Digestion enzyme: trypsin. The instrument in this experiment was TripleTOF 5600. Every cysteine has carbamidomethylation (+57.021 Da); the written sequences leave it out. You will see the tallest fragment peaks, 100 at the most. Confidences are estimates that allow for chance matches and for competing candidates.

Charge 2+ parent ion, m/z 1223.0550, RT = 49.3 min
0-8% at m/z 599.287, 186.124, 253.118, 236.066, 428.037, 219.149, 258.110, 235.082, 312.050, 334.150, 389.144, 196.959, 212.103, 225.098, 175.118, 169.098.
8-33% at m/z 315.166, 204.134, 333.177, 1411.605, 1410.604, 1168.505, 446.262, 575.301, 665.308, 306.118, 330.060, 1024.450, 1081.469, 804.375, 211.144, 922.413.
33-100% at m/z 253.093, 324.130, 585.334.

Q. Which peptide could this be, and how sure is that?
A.
1. DHAPLMQEINQSGGYNDEIEGK: 0.99

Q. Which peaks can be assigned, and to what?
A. 204.13 -> y(2), 333.18 -> y(3), 446.26 -> y(4), 575.30 -> y(5), 804.38 -> y(7), 1024.45 -> y(9), 1081.47 -> y(10), 1168.51 -> y(11), 1410.60 -> y(13), 253.09 -> b(2), 324.13 -> b(3), 665.31 -> b(6), 922.41 -> b(8), 186.12 -> y(2)-H2O, 315.17 -> y(3)-H2O, 235.08 -> b(2)-H2O, 306.12 -> b(3)-H2O, 225.10 -> a(2), 169.10 -> internal-AP, 211.14 -> internal-PL, 258.11 -> internal-QE, 599.29 -> internal-PLMQE, 1411.61 -> y(13) isotope